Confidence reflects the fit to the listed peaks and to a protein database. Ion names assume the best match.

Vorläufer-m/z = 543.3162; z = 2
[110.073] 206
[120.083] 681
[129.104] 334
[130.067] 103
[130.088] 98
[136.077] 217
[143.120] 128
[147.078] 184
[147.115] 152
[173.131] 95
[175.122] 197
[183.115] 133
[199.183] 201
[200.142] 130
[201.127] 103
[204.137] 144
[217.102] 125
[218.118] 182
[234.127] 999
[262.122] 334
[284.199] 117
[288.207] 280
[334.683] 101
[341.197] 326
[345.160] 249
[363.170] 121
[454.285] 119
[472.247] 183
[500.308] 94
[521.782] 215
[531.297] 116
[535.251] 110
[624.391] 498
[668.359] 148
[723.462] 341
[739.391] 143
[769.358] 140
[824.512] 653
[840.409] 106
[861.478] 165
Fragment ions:
147.12 → y_1
204.14 → y_2
341.20 → y_3
454.29 → y_4
624.39 → y_6
723.46 → y_7
824.51 → y_8
262.12 → b_2
363.17 → b_3
129.10 → y_1-H2O
130.09 → y_1-NH3
345.16 → b_3-H2O
234.13 → a_2
173.13 → int(TV-CO)
183.12 → int(TV-H2O)
201.13 → int(TV)
284.20 → int(GLL)
110.07 → imm H
120.08 → imm F
Match: NFTVGLLHGK, 0.99
Mods: none | Molecular formula: C50H80N14O13 | Monoisotopic mass: 1084.6029 Da | Share of listed intensity explained: 64% | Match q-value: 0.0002 | Source protein: ATP-dependent DNA helicase RecG (recG, A0AAW9JXN6) | Location: 503-512 | Species: Carnobacterium maltaromaticum | Precursor neutral mass: 1084.618 Da | Order not fixed by the main ion series: N1-F2, G5-L6

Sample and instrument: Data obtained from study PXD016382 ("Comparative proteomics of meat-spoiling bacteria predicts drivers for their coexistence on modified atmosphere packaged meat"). Sample details: material: bacterial cells; medium: meat simulation medium; time: exponential growth phase. Protease used: trypsin. Acquired on Q Exactive HF-X with HCD.